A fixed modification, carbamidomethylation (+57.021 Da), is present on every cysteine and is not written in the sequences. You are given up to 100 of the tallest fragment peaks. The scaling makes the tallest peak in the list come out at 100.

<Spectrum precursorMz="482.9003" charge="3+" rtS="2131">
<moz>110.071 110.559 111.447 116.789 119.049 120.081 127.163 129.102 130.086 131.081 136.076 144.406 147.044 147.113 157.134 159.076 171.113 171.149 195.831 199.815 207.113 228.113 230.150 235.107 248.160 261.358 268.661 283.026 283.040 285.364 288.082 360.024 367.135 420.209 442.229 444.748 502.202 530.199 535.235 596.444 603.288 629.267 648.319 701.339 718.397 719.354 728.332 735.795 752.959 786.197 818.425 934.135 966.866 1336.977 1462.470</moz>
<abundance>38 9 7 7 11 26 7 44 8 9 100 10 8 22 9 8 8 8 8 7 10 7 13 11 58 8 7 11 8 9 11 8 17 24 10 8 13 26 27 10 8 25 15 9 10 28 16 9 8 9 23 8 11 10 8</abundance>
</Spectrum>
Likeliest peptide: YNDHVVALDGDTK
Confidence in the match: near certain
Also possible: none
Explained intensity: 62%
From protein: Transketolase (TKT, A0A671VZ43)
Residues: 332-344
Order not fixed by the main ion series: Y1-H4, G10-D11
Peaks accounted for: H immonium 110.071, y_1-H2O 129.102, y_1-NH3 130.086, Y immonium 136.076, y_1 147.113, internal-VA 171.113, y_2-H2O 230.150, y_2 248.160, internal-DGD 288.082, internal-NDH 367.135, y_4 420.209, a_4 502.202, b_4 530.199, y_5 535.235, b_5 629.267, y_6 648.319, y_7-H2O 701.339, y_7 719.354, b_6 728.332, y_8 818.425

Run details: Source species: Sparus aurata. Digestion: trypsin. Data were collected on Q Exactive.